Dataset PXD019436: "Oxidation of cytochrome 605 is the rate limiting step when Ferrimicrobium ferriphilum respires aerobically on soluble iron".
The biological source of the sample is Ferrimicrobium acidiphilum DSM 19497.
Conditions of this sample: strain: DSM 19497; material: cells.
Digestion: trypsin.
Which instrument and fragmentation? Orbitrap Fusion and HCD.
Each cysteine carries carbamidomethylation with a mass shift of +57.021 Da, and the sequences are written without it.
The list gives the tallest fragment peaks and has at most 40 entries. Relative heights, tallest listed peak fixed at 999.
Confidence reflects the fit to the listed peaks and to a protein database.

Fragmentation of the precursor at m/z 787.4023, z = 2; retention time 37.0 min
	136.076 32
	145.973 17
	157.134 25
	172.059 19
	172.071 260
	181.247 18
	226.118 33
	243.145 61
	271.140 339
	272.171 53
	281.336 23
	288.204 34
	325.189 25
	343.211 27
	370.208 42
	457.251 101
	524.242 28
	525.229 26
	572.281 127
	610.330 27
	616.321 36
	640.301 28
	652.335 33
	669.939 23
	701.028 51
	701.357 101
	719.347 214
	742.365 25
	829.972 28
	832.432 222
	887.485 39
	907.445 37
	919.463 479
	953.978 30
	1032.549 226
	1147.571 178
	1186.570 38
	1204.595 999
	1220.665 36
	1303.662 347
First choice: GNVVGDLSLFDNAPR
Match probability: 99%
Modified residues: none | Calculated mass: 1572.7896 Da | Bond coverage: 12 of 14 | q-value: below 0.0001 | Protein's organism: Ferrimicrobium acidiphilum | Neutral mass: 1572.790 Da
Identified fragments: 172.071 [b2] | 243.145 [a3] | 271.140 [b3] | 272.171 [y2] | 343.211 [y3] | 370.208 [b4] | 457.251 [y4] | 524.242 [b6-H2O] | 525.229 [b6-NH3] | 572.281 [y5] | 652.335 [y12++] | 719.347 [y6] | 742.365 [b8] | 832.432 [y7] | 919.463 [y8] | 1032.549 [y9] | 1147.571 [y10] | 1204.595 [y11] | 1303.662 [y12]